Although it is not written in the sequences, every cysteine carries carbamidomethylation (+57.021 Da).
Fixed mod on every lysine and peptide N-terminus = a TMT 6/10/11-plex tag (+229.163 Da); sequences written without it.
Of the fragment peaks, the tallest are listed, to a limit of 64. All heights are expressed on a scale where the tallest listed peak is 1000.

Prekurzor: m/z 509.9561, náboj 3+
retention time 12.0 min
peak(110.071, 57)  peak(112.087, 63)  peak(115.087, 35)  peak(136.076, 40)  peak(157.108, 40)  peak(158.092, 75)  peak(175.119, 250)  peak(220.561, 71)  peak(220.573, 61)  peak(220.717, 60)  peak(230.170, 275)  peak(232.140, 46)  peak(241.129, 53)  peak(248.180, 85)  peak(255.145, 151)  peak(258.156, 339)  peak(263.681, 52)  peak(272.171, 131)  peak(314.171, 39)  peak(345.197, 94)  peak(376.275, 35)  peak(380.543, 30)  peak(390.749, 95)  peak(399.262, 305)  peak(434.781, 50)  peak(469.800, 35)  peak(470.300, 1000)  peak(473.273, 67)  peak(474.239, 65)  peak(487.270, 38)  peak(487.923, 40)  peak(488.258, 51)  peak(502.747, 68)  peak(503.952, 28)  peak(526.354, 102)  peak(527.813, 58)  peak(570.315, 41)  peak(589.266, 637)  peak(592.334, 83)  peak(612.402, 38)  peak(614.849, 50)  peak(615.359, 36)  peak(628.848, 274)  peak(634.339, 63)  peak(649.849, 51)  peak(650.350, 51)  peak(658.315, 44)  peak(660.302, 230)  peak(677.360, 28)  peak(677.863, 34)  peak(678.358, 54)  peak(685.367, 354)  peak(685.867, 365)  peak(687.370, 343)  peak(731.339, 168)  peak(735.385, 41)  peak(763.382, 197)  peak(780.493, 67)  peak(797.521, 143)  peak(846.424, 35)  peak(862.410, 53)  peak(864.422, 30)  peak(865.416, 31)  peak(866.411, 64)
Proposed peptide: DEDAAPAKPR (prob. 99%)
Mods: only the fixed ones
Theoretical neutral mass: 1526.8459 Da
Mass error: +0.4 ppm
Backbone bonds with an ion: 7 of 9
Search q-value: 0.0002
Protein: ATP-dependent helicase (DQK91_13335, A0A6P1ZEV6)
Position in protein: 109-118
Protein's organism: Oceanidesulfovibrio marinus
Measured neutral mass: 1526.846 Da
Residues the ladder does not order: P6-K8
Marked peaks:
peak(110.071, 57)[?]  peak(112.087, 63)[imm(R-NH3)]  peak(115.087, 35)[?]  peak(136.076, 40)[?]  peak(157.108, 40)[y1-H2O]  peak(158.092, 75)[y1-NH3]  peak(175.119, 250)[y1]  peak(220.561, 71)[?]  peak(220.573, 61)[?]  peak(220.717, 60)[?]  peak(230.170, 275)[tag ion]  peak(232.140, 46)[?]  peak(241.129, 53)[?]  peak(248.180, 85)[?]  peak(255.145, 151)[y2-NH3]  peak(258.156, 339)[?]  peak(263.681, 52)[?]  peak(272.171, 131)[y2]  peak(314.171, 39)[?]  peak(345.197, 94)[b1]  peak(376.275, 35)[?]  peak(380.543, 30)[?]  peak(390.749, 95)[y5-NH3++]  peak(399.262, 305)[y5++]  peak(434.781, 50)[y6++]  peak(469.800, 35)[?]  peak(470.300, 1000)[y7++]  peak(473.273, 67)[?]  peak(474.239, 65)[b2]  peak(487.270, 38)[?]  peak(487.923, 40)[?]  peak(488.258, 51)[?]  peak(502.747, 68)[?]  peak(503.952, 28)[p-H2O+++]  peak(526.354, 102)[int(PAK)]  peak(527.813, 58)[y8++]  peak(570.315, 41)[?]  peak(589.266, 637)[b3]  peak(592.334, 83)[y9++]  peak(612.402, 38)[y3-NH3]  peak(614.849, 50)[?]  peak(615.359, 36)[?]  peak(628.848, 274)[b8++]  peak(634.339, 63)[?]  peak(649.849, 51)[?]  peak(650.350, 51)[?]  peak(658.315, 44)[?]  peak(660.302, 230)[b4]  peak(677.360, 28)[?]  peak(677.863, 34)[?]  peak(678.358, 54)[?]  peak(685.367, 354)[?]  peak(685.867, 365)[?]  peak(687.370, 343)[?]  peak(731.339, 168)[b5]  peak(735.385, 41)[?]  peak(763.382, 197)[?]  peak(780.493, 67)[y5-NH3]  peak(797.521, 143)[y5]  peak(846.424, 35)[?]  peak(862.410, 53)[?]  peak(864.422, 30)[?]  peak(865.416, 31)[?]  peak(866.411, 64)[?]

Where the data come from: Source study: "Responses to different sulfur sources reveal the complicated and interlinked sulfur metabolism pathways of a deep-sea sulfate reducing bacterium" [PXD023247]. The biological material was derived from Oceanidesulfovibrio marinus. Experimental condition: run type: fraction series; strain: CS1; material: cells. The protease here was trypsin. Fragmentation by HCD; spectra measured on Q Exactive Plus.